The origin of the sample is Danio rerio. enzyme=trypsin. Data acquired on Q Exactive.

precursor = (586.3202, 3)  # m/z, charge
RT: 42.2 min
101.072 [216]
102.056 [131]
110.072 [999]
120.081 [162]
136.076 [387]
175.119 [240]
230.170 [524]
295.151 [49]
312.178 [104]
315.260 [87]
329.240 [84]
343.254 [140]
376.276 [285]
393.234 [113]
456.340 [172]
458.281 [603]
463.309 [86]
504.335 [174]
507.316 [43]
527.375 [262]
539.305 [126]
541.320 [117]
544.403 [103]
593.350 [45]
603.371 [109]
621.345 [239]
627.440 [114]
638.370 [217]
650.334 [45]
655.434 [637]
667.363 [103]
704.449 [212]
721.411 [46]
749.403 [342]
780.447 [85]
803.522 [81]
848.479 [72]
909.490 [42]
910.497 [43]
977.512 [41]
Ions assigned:
* 175.119 = y1
* 312.178 = y2
* 539.305 = y4
* 667.363 = y5
* 780.447 = y6
* 909.490 = y7
* 343.254 = b1
* 458.281 = b2
* 621.345 = b3
* 749.403 = b4
* 848.479 = b5
* 977.512 = b6
* 295.151 = y2-NH3
* 315.260 = a1
* 593.350 = a3
* 721.411 = a4
* 101.072 = imm Q
* 102.056 = imm E
* 110.072 = imm H
* 136.076 = imm Y
* 230.170 = cleaved tag
* 910.497 = y7 iso1
Assignment: [+229.1629]-LDYQVELQNLHR
Confidence in the match: 99%
Molecular formula: C75[13C]4H126N21[15N]O23
Calculated mass: 1755.9471 Da
Precursor error: -4.7 ppm
Matched intensity: 61%
Backbone bonds with an ion: 10 of 11
Organism: Danio rerio
Measured neutral mass: 1755.939 Da
Residues whose order the peaks leave open: N9-L10
Probably co-isolated: [+229.1629]-LLAQHYVSLQK[+229.1629], charge 3, m/z 586.69; its peaks: y1 376.276, b2 456.340, y2 504.335, b3 527.375, b4 655.434, y4 704.449, y5 803.522